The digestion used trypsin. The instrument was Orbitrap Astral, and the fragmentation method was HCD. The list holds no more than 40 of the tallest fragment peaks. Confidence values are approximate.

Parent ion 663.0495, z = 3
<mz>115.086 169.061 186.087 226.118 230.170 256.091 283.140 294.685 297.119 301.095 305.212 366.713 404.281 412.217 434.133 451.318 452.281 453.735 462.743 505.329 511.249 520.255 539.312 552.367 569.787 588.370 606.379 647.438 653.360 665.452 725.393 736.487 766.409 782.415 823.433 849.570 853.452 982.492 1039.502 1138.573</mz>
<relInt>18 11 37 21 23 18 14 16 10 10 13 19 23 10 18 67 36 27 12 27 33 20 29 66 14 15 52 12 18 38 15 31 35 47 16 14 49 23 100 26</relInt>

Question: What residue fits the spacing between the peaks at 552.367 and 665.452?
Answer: A gap of 113.085 fits leucine or isoleucine (L/I), residue mass 113.084.

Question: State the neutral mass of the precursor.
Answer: The expression (m/z − 1.00728) × 3 evaluates to 1986.127 Da.

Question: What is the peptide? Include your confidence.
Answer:
1. [+304.2071]-VTTC[+57.0215]GTDVIALTK[+304.2071] | 0.99

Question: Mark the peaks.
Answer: 305.212 [cleaved tag], 404.281 [b1], 434.133 [int C[+57.0215]GTD], 451.318 [y1], 505.329 [b2], 552.367 [y2], 588.370 [b3-H2O], 606.379 [b3], 647.438 [y3-H2O], 665.452 [y3], 736.487 [y4], 766.409 [b4], 823.433 [b5], 849.570 [y5], 1039.502 [b7], 1138.573 [b8]

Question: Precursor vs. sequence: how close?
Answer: Error -2.5 ppm vs. calculated m/z 663.0512.

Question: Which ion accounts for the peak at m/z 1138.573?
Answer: m/z 1138.573 = b8; the first 8 residues (VTTCGTDV), charge 1+.

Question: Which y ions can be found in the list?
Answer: y1, y2, y3, y4 and y5.

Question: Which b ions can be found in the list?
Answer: b1, b2, b3, b4, b5, b7 and b8.